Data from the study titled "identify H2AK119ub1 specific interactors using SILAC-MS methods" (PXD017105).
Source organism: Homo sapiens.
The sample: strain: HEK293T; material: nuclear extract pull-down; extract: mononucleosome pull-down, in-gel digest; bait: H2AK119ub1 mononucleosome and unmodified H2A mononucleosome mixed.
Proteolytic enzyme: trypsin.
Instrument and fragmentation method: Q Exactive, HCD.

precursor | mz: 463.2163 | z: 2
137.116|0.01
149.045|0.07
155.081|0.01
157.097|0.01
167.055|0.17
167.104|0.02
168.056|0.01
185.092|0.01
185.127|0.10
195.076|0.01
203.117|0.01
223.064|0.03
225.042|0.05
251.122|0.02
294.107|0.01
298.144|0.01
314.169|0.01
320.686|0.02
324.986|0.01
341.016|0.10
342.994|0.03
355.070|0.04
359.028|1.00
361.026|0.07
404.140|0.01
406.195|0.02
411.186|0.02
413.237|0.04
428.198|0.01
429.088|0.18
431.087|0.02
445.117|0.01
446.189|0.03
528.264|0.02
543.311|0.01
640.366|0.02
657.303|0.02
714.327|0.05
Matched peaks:
185.127: y1+
714.327: y6+
413.237: y3+
406.195: y7++
528.264: y4+
657.303: y5+
314.169: y2+
195.076: b2-NH3+
Peptide call: NPGEDVER[Label:13C(6)15N(4)] (prob. 90%)
Formula: C30[13C]6H58N8[15N]4O16
Theoretical neutral mass: 924.4176 Da
Mass error: +0.4 ppm
Intensity explained: 12%
Bonds covered: 7 of 7
Protein match: ATP-dependent RNA helicase DDX55 (DDX55, Q8NHQ9)
Position in protein: 122-129